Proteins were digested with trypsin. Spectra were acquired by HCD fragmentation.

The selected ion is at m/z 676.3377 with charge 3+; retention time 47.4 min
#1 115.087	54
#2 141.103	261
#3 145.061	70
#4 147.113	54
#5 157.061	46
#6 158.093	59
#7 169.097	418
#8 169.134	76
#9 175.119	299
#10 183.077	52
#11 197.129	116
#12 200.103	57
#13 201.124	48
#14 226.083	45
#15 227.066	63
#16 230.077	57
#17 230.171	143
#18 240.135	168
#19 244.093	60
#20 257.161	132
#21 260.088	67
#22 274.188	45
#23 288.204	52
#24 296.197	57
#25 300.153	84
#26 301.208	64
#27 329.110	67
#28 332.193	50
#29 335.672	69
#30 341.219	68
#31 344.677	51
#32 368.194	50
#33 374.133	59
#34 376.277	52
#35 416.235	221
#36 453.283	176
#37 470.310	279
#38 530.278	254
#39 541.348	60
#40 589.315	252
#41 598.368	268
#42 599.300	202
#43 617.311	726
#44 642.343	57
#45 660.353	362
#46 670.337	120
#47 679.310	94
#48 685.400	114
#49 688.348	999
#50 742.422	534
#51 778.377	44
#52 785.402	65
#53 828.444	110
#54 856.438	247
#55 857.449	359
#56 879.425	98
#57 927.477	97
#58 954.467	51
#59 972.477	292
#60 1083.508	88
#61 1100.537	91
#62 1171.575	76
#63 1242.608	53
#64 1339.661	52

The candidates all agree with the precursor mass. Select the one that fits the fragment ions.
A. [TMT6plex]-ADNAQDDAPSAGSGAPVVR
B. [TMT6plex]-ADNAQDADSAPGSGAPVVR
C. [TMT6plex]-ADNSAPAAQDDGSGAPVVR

Result: C, [TMT6plex]-ADNSAPAAQDDGSGAPVVR. b and y ions matched in the spectrum: 10 for A, 10 for B and 22 for C.

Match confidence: very high
Interpreted peaks: AP-CO internal (141.10); GS internal (145.06); y1-NH3+ (158.09); AP internal (169.10); PV-CO internal (169.13); y1+ (175.12); PV internal (197.13); AQ internal (200.10); DN internal (230.08); cleaved tag (230.17); APA internal (240.14); QD internal (244.09); y2-NH3+ (257.16); DGS internal (260.09); y2+ (274.19); PVV internal (296.20); b1+ (301.21); PAAQ internal (368.19); b2+ (416.24); y4-NH3+ (453.28); y4+ (470.31); b3+ (530.28); y5+ (541.35); a4+ (589.32); y6+ (598.37); b4-H2O+ (599.30); b4+ (617.31); a5+ (660.35); y14++ (670.34); y7+ (685.40); b5+ (688.35); y8+ (742.42); b6+ (785.40); a7+ (828.44); b7+ (856.44); y9+ (857.45); b8+ (927.48); y10-H2O+ (954.47); y10+ (972.48); y11-NH3+ (1083.51); y11+ (1100.54); y12+ (1171.58); y13+ (1242.61); y14+ (1339.66)